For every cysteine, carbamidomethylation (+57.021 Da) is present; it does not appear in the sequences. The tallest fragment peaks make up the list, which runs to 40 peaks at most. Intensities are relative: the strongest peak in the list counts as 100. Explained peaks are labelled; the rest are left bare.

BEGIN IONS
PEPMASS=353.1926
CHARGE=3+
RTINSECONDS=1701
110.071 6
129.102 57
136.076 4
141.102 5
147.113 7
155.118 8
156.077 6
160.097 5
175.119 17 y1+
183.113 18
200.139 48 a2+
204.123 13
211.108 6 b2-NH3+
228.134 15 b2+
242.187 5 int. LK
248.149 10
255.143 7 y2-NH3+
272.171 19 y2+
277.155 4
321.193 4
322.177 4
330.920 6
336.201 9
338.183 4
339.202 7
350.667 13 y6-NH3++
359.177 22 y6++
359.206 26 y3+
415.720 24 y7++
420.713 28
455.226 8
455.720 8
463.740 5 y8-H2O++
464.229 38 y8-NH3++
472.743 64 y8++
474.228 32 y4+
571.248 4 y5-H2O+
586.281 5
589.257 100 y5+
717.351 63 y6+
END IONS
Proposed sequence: INLKDDSPR, firm
Mods: none | Formula: C44H76N14O16 | Precursor error: -0.4 ppm | Cleavages seen: 8 of 8 | From protein: Bridge-like lipid transfer protein family member 3B (BLTP3B, A0JNW5) | Position in protein: 1321-1329 | Stretches of unproven order: none

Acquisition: The sample is from Homo sapiens. Digestion of the proteins employed trypsin. Ions fragmented via HCD.